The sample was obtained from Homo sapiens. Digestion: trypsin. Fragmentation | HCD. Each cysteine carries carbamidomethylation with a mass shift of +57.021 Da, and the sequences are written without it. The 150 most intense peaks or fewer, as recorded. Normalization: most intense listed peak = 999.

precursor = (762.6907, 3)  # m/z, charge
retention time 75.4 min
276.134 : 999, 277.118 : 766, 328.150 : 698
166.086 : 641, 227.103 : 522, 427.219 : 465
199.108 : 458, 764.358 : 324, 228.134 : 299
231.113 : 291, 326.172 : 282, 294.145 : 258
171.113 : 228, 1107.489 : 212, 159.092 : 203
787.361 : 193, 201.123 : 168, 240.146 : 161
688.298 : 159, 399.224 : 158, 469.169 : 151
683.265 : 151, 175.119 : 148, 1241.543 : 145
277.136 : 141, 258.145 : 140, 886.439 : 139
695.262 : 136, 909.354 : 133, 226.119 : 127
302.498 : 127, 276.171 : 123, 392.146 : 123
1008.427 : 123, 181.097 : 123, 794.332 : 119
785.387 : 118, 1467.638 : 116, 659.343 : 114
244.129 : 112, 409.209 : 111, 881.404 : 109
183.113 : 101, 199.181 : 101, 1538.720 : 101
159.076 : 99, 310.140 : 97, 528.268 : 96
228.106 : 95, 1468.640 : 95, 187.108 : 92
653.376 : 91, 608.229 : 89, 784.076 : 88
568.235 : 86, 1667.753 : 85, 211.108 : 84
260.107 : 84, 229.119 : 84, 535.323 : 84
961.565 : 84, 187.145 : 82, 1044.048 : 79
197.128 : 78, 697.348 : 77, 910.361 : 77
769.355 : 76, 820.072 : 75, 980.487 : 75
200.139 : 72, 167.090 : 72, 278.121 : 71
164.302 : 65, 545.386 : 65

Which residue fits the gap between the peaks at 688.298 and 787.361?
The residue mass of valine (V) is 99.068, which matches the gap of 99.063.

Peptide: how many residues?
Residues: 20.

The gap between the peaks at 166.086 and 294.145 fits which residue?
Delta = 128.059; match: glutamine (Q) (residue mass 128.059).

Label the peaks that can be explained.
- 166.086: y1
- 294.145: y2
- 199.108: b2
- 328.150: b3
- 427.219: b4
- 528.268: b5
- 688.298: b6
- 787.361: b7
- 886.439: b8
- 1667.753: b15
- 276.134: y2-H2O
- 277.118: y2-NH3
- 181.097: b2-H2O
- 310.140: b3-H2O
- 409.209: b4-H2O
- 769.355: b7-H2O
- 171.113: a2
- 399.224: a4
- 326.172: internal PEV
- 469.169: internal SHED
- 167.090: y1 13C
- 277.136: y2-H2O 13C
- 278.121: y2-NH3 13C

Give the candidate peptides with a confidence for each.
TPEVTCVVVDVSHEDPEVQF (0.99)

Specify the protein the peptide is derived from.
Immunoglobulin heavy constant gamma 2 (IGHG2, P01859), residues 135 to 154; it is shared, with other genes numbering 1.

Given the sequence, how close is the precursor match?
The mass error is -0.8 ppm, as the calculated m/z is 762.6913.

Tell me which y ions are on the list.
y1 and y2.

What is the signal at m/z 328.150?
The peak at m/z 328.150 is assigned to b3, which represents the first 3 residues (TPE), charge 1+.